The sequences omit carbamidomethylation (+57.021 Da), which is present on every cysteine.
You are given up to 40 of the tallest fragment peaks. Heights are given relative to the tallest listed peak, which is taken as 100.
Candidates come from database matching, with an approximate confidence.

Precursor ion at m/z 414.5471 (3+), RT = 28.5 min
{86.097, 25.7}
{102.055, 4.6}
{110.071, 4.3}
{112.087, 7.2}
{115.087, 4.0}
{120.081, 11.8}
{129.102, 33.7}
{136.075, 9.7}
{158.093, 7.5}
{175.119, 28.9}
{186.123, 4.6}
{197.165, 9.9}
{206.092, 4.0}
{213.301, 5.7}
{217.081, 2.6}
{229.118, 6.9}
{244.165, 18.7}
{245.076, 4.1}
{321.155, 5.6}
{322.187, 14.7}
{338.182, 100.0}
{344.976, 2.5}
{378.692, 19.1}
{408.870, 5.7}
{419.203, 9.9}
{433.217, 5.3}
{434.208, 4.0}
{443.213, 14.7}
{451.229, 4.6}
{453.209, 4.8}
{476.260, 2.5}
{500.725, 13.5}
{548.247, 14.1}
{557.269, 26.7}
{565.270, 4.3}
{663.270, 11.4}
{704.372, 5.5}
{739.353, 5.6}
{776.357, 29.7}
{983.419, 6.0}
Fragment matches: 86.097 = imm. L/I | 102.055 = imm. E | 112.087 = imm. R-NH3 | 120.081 = imm. F | 136.075 = imm. Y | 158.093 = y1-NH3 | 175.119 = y1 | 217.081 = int(DE-CO) | 229.118 = int(LD) | 245.076 = int(DE) | 321.155 = y2-NH3 | 338.182 = y2 | 378.692 = y5^2 | 408.870 = prec-NH3^3 | 419.203 = int(FRD) | 433.217 = int(EFR) | 434.208 = y6-H2O^2 | 443.213 = y6^2 | 453.209 = y3 | 500.725 = y7^2 | 548.247 = int(DEFR) | 557.269 = y8^2 | 739.353 = y5-NH3 | 983.419 = y7-NH3
Candidate: KLDEFRDYR
Probability correct: 99%
Could also be: none in contention
PTMs: none
Monoisotopic mass: 1240.6200 Da
Error: -0.5 ppm
Explained intensity: 68%
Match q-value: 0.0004
Protein match: F-actin cross-linking protein (DPMN_090261, A0A9D4KXE1)
Stretches of unproven order: F5-R6

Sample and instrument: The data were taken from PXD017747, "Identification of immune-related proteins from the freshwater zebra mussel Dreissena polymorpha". This sample is of Dreissena polymorpha origin. Enzyme: trypsin. MS/MS acquired on Q Exactive HF.